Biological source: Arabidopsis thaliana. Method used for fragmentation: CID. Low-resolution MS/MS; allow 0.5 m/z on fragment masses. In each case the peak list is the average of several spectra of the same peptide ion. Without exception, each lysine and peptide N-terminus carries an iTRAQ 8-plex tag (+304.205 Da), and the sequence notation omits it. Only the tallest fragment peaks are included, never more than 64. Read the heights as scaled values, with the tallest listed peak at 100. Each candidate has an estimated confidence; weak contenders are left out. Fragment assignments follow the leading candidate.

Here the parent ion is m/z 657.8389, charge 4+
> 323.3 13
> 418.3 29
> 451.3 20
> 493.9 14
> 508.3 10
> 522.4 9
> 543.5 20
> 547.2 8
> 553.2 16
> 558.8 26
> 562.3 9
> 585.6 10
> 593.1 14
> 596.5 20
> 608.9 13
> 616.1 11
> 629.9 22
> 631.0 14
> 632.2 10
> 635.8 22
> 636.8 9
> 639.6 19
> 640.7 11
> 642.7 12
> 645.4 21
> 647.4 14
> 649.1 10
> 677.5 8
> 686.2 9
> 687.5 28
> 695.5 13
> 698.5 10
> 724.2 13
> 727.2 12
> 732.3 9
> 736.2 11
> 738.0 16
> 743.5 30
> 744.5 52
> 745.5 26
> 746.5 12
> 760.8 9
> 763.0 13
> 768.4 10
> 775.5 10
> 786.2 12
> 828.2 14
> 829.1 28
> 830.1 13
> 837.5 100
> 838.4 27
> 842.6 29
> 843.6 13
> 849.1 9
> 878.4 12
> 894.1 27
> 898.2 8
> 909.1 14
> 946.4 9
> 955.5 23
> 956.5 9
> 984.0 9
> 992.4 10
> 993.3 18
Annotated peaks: 451.3 = y1, 645.4 = y3, 629.9 = y8(2+), 687.5 = y9(2+), 744.5 = y10(2+), 837.5 = y11(2+), 894.1 = y12(2+), 418.3 = b1, 842.6 = b5, 955.5 = b6, 686.2 = b9(2+), 743.5 = b4 or b10(2+), 843.6 = b5+i, 956.5 = b6+i
Possible identities:
1) IPLDVIWNDDDHMDGHK (confidence 0.99)
PTMs: only the fixed ones | Elemental formula: C102[13C]14H178N30[15N]2O35S